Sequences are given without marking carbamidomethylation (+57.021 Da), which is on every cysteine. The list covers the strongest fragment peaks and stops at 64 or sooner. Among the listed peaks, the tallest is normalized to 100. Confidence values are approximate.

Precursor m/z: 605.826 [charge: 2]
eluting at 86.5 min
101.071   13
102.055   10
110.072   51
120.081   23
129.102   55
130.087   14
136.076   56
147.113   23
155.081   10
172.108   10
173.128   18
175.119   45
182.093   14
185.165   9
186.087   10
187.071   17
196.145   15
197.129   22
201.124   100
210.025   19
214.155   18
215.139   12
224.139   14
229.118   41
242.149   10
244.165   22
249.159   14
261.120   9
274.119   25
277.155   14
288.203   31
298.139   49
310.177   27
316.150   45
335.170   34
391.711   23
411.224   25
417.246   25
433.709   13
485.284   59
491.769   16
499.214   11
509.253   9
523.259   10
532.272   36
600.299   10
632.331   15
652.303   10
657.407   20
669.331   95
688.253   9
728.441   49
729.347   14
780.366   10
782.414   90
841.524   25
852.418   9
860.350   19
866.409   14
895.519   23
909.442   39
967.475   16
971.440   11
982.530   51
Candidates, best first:
* DLSIIHDELR (very high, 99%)
PTMs: none
Formula: C52H87N15O18
Calculated mass: 1209.6354 Da
Share of listed intensity explained: 47%
Cleavages seen: 8 of 9
Neutral mass: 1209.637 Da
Ions assigned:
102.06	imm. E
110.07	imm. H
175.12	y1
201.12	a2
229.12	b2
288.20	y2
298.14	b3-H2O
316.15	b3
335.17	y5(2+)
391.71	y6(2+)
411.22	b4-H2O
417.25	y3
491.77	y8(2+)
532.27	y4
652.30	y5-NH3
669.33	y5
782.41	y6
982.53	y8

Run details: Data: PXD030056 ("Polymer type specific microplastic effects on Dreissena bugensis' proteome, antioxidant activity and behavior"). Species of origin: Dreissena rostriformis bugensis. Conditions of this sample: material: digestive gland. Digestion of the proteins employed trypsin. The data come from Q Exactive HF-X.